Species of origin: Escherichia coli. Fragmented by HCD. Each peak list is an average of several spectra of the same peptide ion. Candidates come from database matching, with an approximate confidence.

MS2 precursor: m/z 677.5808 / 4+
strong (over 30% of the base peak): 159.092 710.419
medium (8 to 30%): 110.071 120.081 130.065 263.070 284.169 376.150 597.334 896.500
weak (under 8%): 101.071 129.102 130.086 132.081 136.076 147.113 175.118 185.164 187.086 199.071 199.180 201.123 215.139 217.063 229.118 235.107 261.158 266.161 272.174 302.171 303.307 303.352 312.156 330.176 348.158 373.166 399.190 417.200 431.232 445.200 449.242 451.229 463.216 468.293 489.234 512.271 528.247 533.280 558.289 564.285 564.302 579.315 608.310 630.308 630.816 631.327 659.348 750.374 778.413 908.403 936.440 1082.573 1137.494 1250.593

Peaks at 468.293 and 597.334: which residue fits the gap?
It works out to 129.041, which fits glutamate (E) (residue mass 129.043).

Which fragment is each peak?
159.09 is Imm-W | 710.42 is y(6) | 376.15 is b(3) | 896.50 is y(7) | 597.33 is y(5) | 263.07 is b(2) | 110.07 is Imm-H | 120.08 is Imm-F | 284.17 is y(2) | 101.07 is Imm-Q | 468.29 is y(4) | 201.12 is internal DI-28 | 229.12 is internal DI | 1082.57 is y(8) | 147.11 is y(1) | 129.10 is y(1)-18 | 312.16 is b(3)-64 | 266.16 is y(2)-18 | 136.08 is Imm-Y | 130.09 is y(1)-17 | 199.07 is b(2)-64 | 489.23 is b(4) | 533.28 is y(8)-17(2+) | 348.16 is a(3) | 936.44 is b(7) | 373.17 is internal WW | 451.23 is internal EALH | 579.32 is y(5)-18 | 261.16 is internal IF

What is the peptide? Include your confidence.
  M[Oxidation]DIIFYHPTFDTQWWIEALHK | 99%

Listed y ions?
y1, y2, y4, y5, y6, y7 and y8.

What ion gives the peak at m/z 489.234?
The ion observed at m/z 489.234 is b(4). It represents the first 4 residues (MDII), charge 1+.

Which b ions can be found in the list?
b2, b3, b4 and b7.